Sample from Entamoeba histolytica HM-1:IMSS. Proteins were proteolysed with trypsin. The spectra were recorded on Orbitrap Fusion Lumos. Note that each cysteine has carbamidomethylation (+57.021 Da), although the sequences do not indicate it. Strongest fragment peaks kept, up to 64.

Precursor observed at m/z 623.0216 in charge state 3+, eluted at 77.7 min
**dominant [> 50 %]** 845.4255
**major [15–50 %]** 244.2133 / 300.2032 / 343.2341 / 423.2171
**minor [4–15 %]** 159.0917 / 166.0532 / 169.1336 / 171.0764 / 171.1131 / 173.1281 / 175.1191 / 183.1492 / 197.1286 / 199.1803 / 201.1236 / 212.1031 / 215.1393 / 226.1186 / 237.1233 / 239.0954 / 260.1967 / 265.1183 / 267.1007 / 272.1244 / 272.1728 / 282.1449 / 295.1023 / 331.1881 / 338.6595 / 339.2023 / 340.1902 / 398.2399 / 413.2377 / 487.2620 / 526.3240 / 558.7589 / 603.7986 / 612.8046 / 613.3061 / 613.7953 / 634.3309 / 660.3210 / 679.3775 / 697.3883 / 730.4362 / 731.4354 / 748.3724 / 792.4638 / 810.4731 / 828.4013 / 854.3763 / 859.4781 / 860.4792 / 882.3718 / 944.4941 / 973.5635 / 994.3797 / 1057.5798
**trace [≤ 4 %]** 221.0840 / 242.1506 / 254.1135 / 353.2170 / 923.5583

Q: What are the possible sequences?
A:
* QLGVPTTIIVPNFTNPR - 99%

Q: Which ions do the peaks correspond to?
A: 169.1336 = VP-CO internal, 171.1131 = LG internal, 175.1191 = y_1, 197.1286 = VP internal, 212.1031 = PN internal, 215.1393 = TI internal, 242.1506 = b_2, 272.1728 = y_2, 282.1449 = b_3-NH3, 398.2399 = b_4, 413.2377 = PTTI internal, 423.2171 = y_7^2+, 487.2620 = y_4, 526.3240 = PTTII internal, 634.3309 = y_5, 679.3775 = b_7-H2O, 697.3883 = b_7, 748.3724 = y_6, 792.4638 = b_8-H2O, 810.4731 = b_8, 828.4013 = y_7-NH3, 845.4255 = y_7, 923.5583 = b_9, 944.4941 = y_8, 1057.5798 = y_9

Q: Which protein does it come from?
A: Threonine dehydratase, putative (EHI_049910, C4LUI9), residues 119 to 135.

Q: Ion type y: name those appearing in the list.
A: y1, y2, y4, y5, y6, y7, y8 and y9.

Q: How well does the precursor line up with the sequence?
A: +3.6 ppm, based on a calculated m/z of 623.0194.

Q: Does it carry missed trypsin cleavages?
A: Missed cleavages: none.